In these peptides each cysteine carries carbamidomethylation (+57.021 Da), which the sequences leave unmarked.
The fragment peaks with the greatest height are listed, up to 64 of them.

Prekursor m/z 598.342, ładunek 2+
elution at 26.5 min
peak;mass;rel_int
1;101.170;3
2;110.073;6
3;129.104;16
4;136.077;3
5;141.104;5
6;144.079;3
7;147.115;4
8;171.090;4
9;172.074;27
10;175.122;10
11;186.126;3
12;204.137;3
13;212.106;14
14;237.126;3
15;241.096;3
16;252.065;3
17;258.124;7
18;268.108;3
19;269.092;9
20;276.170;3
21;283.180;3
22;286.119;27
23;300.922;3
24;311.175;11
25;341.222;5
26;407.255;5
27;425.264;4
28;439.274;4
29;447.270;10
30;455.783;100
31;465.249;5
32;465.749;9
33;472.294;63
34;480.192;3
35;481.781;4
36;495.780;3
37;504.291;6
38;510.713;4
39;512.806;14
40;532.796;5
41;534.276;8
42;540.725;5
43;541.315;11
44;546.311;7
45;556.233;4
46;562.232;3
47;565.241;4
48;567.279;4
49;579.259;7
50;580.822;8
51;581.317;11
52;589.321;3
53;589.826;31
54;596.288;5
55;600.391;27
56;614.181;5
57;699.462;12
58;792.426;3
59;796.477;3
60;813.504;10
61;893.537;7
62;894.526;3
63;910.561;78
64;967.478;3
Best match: NGNPNVKPVTR (high)
Molecular formula: C50H86N18O16
Theoretical neutral mass: 1194.6469 Da
Bonds covered: 9 of 10
Measured neutral mass: 1194.669 Da
Order taken from the database: P8-V9
Identified fragments: a(2) at 144.079 | b(2) at 172.074 | y(1) at 175.122 | NP internal at 212.106 | a(3) at 258.124 | b(3)-H2O at 268.108 | b(3)-NH3 at 269.092 | y(2) at 276.170 | b(3) at 286.119 | PNV internal at 311.175 | y(7)(2+) at 407.255 | PNVK internal at 439.274 | y(8)-NH3(2+) at 447.270 | y(8)(2+) at 455.783 | y(4) at 472.294 | b(5)-NH3 at 480.192 | y(9)-NH3(2+) at 504.291 | y(9)(2+) at 512.806 | y(10)(2+) at 541.315 | b(6)-NH3 at 579.259 | prec-NH3(2+) at 589.826 | b(6) at 596.288 | y(5) at 600.391 | y(6) at 699.462 | y(7)-NH3 at 796.477 | y(7) at 813.504 | y(8)-NH3 at 893.537 | y(8) at 910.561

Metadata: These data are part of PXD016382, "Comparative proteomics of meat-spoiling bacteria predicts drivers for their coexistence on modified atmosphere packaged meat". Recorded for this sample: material: bacterial cells; medium: meat simulation medium; time: exponential growth phase. For digestion, trypsin was used. For these measurements the instrument was Q Exactive HF-X and fragmentation was done by HCD.